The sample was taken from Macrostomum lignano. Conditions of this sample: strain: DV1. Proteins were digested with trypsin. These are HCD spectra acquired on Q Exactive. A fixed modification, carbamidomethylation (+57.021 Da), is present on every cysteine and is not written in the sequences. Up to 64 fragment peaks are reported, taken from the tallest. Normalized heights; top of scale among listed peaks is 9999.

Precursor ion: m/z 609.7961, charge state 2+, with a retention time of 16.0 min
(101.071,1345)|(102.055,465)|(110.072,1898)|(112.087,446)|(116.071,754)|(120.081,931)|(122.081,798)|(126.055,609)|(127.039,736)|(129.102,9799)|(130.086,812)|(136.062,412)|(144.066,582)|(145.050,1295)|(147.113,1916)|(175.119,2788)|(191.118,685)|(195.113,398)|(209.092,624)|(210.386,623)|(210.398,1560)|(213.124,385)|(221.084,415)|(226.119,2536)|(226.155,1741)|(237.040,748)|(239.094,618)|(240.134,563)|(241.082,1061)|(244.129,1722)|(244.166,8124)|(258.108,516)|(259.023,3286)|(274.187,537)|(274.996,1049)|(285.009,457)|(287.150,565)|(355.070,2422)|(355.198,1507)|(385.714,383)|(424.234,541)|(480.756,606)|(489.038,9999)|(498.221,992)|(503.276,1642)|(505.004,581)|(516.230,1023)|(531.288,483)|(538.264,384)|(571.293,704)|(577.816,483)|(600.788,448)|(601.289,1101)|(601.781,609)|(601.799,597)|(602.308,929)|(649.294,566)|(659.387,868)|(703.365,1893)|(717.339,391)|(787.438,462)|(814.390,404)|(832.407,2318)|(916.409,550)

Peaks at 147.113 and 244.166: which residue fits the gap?
Between the peaks lies a gap of 97.053, matching proline (P), for which the residue mass is 97.053.

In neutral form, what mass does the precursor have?
1217.578 Da, where the mass equals 2 times (m/z − 1.00728).

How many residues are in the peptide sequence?
Its length is 10 residues.

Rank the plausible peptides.
1. (+42.01)-TDKETTQEPK, probability 0.99

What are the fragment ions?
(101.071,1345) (imm. Q)|(102.055,465) (imm. E)|(110.072,1898) (?)|(112.087,446) (?)|(116.071,754) (a1)|(120.081,931) (?)|(122.081,798) (?)|(126.055,609) (?)|(127.039,736) (?)|(129.102,9799) (y1-18)|(130.086,812) (y1-17)|(136.062,412) (?)|(144.066,582) (b1)|(145.050,1295) (?)|(147.113,1916) (y1)|(175.119,2788) (?)|(191.118,685) (?)|(195.113,398) (?)|(209.092,624) (?)|(210.386,623) (?)|(210.398,1560) (?)|(213.124,385) (?)|(221.084,415) (?)|(226.119,2536) (?)|(226.155,1741) (y2-18)|(237.040,748) (?)|(239.094,618) (?)|(240.134,563) (?)|(241.082,1061) (b2-18)|(244.129,1722) (?)|(244.166,8124) (y2)|(258.108,516) (?)|(259.023,3286) (?)|(274.187,537) (?)|(274.996,1049) (?)|(285.009,457) (?)|(287.150,565) (?)|(355.070,2422) (?)|(355.198,1507) (y3-18)|(385.714,383) (?)|(424.234,541) (?)|(480.756,606) (y8^2)|(489.038,9999) (?)|(498.221,992) (b4-18)|(503.276,1642) (?)|(505.004,581) (?)|(516.230,1023) (b4)|(531.288,483) (?)|(538.264,384) (y9^2)|(571.293,704) (?)|(577.816,483) (?)|(600.788,448) (parent-18^2)|(601.289,1101) (parent-17^2)|(601.781,609) (?)|(601.799,597) (?)|(602.308,929) (y5)|(649.294,566) (?)|(659.387,868) (?)|(703.365,1893) (y6)|(717.339,391) (?)|(787.438,462) (?)|(814.390,404) (y7-18)|(832.407,2318) (y7)|(916.409,550) (?)

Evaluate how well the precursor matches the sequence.
Calculated m/z 609.7961 implies an error of +0.1 ppm.

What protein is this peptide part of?
Uncharacterized protein (BOX15_Mlig010121g1, A0A267DFW0), residues 2 to 11; the same sequence is also encoded elsewhere (other genes: 2).

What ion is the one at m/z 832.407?
That's y7 at m/z 832.407, in other words the last 7 residues (ETTQEPK), charge 1+.